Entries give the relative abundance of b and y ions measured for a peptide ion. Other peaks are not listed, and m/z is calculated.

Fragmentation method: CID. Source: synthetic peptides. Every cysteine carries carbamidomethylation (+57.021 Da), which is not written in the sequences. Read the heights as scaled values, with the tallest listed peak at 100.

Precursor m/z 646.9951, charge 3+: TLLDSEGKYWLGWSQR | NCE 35
215.139	6	b2
288.648	1	y4^2
303.178	2	y2
317.159	1	y5^2
328.223	2	b3
373.701	4	y6^2
390.210	8	y3
443.250	4	b4
466.741	3	y7^2
504.256	1	b9^2
530.282	2	b5
548.272	2	y8^2
576.289	17	y4
597.295	13	b10^2
612.320	3	y9^2
633.310	57	y5
640.830	6	y10^2
653.838	2	b11^2
659.325	3	b6
682.348	12	b12^2
705.352	4	y11^2
716.346	1	b7
746.394	8	y6
748.868	12	y12^2
775.388	9	b13^2
806.381	22	y13^2
818.904	3	b14^2
844.441	3	b8
862.923	100	y14^2
882.933	1	b15^2
919.465	1	y15^2
932.474	1	y7
1007.504	4	b9
1095.537	1	y8
1193.584	6	b10
1306.668	1	b11
1363.689	1	b12

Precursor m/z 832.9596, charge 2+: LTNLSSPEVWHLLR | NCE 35
288.203	4	y2
329.182	10	b3
401.287	7	y3
442.266	8	b4
525.298	3	y8^2
529.298	6	b5
538.346	22	y4
568.814	4	y9^2
612.330	7	y10^2
616.330	8	b6
668.872	4	y11^2
689.362	1	b12^2
713.383	1	b7
724.425	35	y5
725.894	25	y12^2
745.904	1	b13^2
776.418	10	y13^2
823.494	36	y6
842.425	1	b8
941.494	6	b9
952.536	5	y7
1049.589	100	y8
1127.573	6	b10
1136.621	56	y9
1223.653	62	y10
1264.632	7	b11
1336.737	5	y11
1377.716	6	b12
1450.780	3	y12
1490.800	8	b13

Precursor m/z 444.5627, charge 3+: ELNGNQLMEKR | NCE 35
152.111	2	y2^2
175.119	4	y1
216.632	4	y3^2
243.134	5	b2
282.152	14	y4^2
303.214	3	y2
357.177	5	b3
402.723	30	y6^2
414.198	5	b4
459.745	19	y7^2
488.256	100	y8^2
528.241	11	b5
545.277	45	y9^2
563.297	4	y4
579.285	2	b10^2
601.819	23	y10^2
656.300	1	b6
676.381	1	y5
769.384	1	b7
804.440	1	y6
900.424	1	b8
1029.467	1	b9

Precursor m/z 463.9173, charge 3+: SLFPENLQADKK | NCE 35
138.108	1	y2^2
147.113	1	y1
195.621	1	y3^2
201.123	8	b2
231.140	1	y4^2
275.208	1	y2
295.169	1	y5^2
348.192	3	b3
351.711	1	y6^2
390.235	1	y3
408.732	1	y7^2
445.245	1	b4
461.272	1	y4
473.254	1	y8^2
521.780	24	y9^2
589.330	1	y5
595.314	100	y10^2
651.856	1	y11^2
688.330	1	b6
702.414	1	y6
801.414	1	b7
816.457	1	y7
929.473	1	b8
945.500	1	y8
1115.537	1	b10

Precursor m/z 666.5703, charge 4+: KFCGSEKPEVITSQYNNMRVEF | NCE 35
276.171	1	b2
279.802	1	b7^3
295.129	2	y2
341.173	1	y5^2
355.152	1	b6^2
355.167	1	b9^3
388.190	1	b10^3
394.197	2	y3
398.195	1	y6^2
419.200	1	b7^2
436.201	1	b3
455.216	2	y7^2
459.567	2	b12^3
488.578	1	b13^3
493.223	1	b4
531.264	1	b14^3
532.247	1	b9^2
536.748	4	y8^2
550.298	7	y4
580.255	1	b5
581.782	4	b10^2
585.619	5	b15^3
600.777	1	y9^2
623.633	5	b16^3
638.324	7	b11^2
644.293	2	y10^2
652.328	2	y16^3
681.339	5	y5
688.848	6	b12^2
694.817	1	y11^2
695.342	1	y17^3
709.297	2	b6
724.353	1	y18^3
732.364	4	b13^2
743.360	1	y19^3
757.361	14	b19^3
795.382	7	y6
796.393	30	b14^2
796.703	30	y20^3
800.893	1	y13^2
833.398	100	b21^3
837.392	1	b7
845.726	2	y21^3
865.414	1	y14^2
877.925	9	b15^2
909.425	5	y7
913.941	1	y15^2
934.946	2	b16^2
991.967	3	b17^2
1057.488	1	b18^2
1072.488	3	y8
1114.536	1	y19^2
1135.538	1	b19^2
1162.556	1	b10
1200.547	1	y9
1249.594	1	b21^2

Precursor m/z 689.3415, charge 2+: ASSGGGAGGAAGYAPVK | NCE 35
246.108	2	b3
246.181	2	y2
303.130	1	b4
343.234	46	y3
360.151	2	b5
414.271	43	y4
417.173	2	b6
417.229	2	y9^2
445.740	1	y10^2
481.259	2	y11^2
488.210	9	b7
509.769	7	y12^2
538.280	2	y13^2
545.231	5	b8
566.791	11	y14^2
577.334	9	y5
602.253	10	b9
610.307	36	y15^2
634.356	48	y6
653.823	6	y16^2
673.290	10	b10
705.393	41	y7
744.327	13	b11
776.430	17	y8
801.349	4	b12
833.452	36	y9
890.473	100	y10
961.510	19	y11
964.412	23	b13
1018.532	24	y12
1035.449	39	b14
1075.553	12	y13
1132.502	7	b15
1132.575	7	y14
1219.607	2	y15
1231.570	13	b16
1306.639	1	y16

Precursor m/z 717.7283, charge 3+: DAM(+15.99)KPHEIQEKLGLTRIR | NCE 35
273.180	1	y4^2
280.131	1	b5^2
288.203	1	y2
334.107	3	b3
358.232	1	y6^2
413.182	1	b7^2
414.774	1	y7^2
444.304	1	y3
462.202	1	b4
478.822	5	y8^2
543.343	1	y9^2
545.352	1	y4
559.254	1	b5
598.274	2	b10^2
658.436	19	y5
662.322	2	b11^2
663.914	10	y11^2
728.436	4	y12^2
747.375	1	b13^2
796.965	6	y13^2
825.356	2	b7
828.541	2	y7
845.492	100	y14^2
854.440	1	b15^2
909.539	11	y15^2
932.491	2	b16^2
956.636	2	y8
989.033	5	b17^2
1018.575	1	y17^2
1066.499	1	b9
1085.679	1	y9
1195.541	1	b10
1213.738	1	y10
1323.636	1	b11
1326.822	1	y11

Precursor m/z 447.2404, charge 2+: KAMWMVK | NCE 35
147.113	9	y1
200.139	2	b2
246.181	5	y2
259.133	1	b4^2
282.154	1	y4^2
324.653	1	b5^2
331.180	2	b3
347.674	1	y5^2
374.188	2	b6^2
377.222	4	y3
383.193	1	y6^2
517.259	2	b4
563.301	9	y4
648.300	8	b5
694.341	37	y5
747.368	30	b6
765.379	100	y6

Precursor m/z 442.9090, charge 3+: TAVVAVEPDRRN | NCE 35
133.061	1	y1
145.085	9	y2^2
173.092	16	b2
223.135	1	y3^2
272.160	12	b3
289.162	1	y2
329.175	2	y5^2
371.229	5	b4
393.696	2	y6^2
443.230	1	y7^2
478.749	37	y8^2
519.783	1	b10^2
528.283	61	y9^2
541.334	1	b6
560.290	1	y4
577.817	100	y10^2
597.833	1	b11^2
613.336	5	y11^2
657.343	1	y5
670.377	1	b7
767.430	1	b8
786.385	1	y6
882.457	1	b9

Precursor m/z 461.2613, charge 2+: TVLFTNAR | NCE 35
175.119	3	y1
201.123	35	b2
231.127	1	y4^2
246.156	1	y2
314.207	19	b3
360.199	5	y3
361.203	14	y6^2
410.737	1	y7^2
562.324	2	b5
608.315	38	y5
676.366	1	b6
721.399	100	y6
747.404	1	b7
820.468	1	y7